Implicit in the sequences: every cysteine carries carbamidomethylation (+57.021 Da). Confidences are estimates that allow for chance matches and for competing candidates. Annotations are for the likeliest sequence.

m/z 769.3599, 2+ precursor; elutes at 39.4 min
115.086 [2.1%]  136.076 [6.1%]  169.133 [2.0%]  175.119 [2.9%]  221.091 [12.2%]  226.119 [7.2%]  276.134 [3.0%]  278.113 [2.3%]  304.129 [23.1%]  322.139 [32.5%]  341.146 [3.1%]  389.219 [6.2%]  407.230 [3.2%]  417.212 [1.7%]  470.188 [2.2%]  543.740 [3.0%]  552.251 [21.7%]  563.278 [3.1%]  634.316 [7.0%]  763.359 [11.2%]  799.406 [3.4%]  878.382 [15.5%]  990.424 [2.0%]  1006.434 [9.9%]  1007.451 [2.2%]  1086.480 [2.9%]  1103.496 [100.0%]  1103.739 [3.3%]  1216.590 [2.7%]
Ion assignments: {"imm Y": 136.076, "y1": 175.119, "b2": 221.091, "int. PQ": 226.119, "b3-18": 304.129, "b3": 322.139, "int. PQD": 341.146, "b4-18": 417.212, "int. PQDE": 470.188, "y10-17^2+": 543.740, "y10^2+": 552.251, "y5": 563.278, "y6": 634.316, "y7": 763.359, "y8": 878.382, "y9": 1006.434, "y10-17": 1086.480, "y10": 1103.496, "y11": 1216.590}
Best match: YGTLPQDEASETAR, probability 99%
Modifications: none; Molecular formula: C64H100N18O26; Monoisotopic mass: 1536.7056 Da; Precursor error: -0.2 ppm; Matched intensity: 90%; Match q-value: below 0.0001; Stretches of unproven order: Y1-G2, S10-A13

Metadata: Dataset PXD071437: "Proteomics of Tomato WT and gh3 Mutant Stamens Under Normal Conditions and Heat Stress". Sample species: Solanum lycopersicum. Stamens ground, lysed in SDT buffer, FASP tryptic digestion, nano-UPLC coupled to Q Exactive Plus orbitrap mass spectrometer. Conditions of this sample: strain: Micro-Tom; material: stamens from 10 mm floral buds. The digest was prepared with trypsin.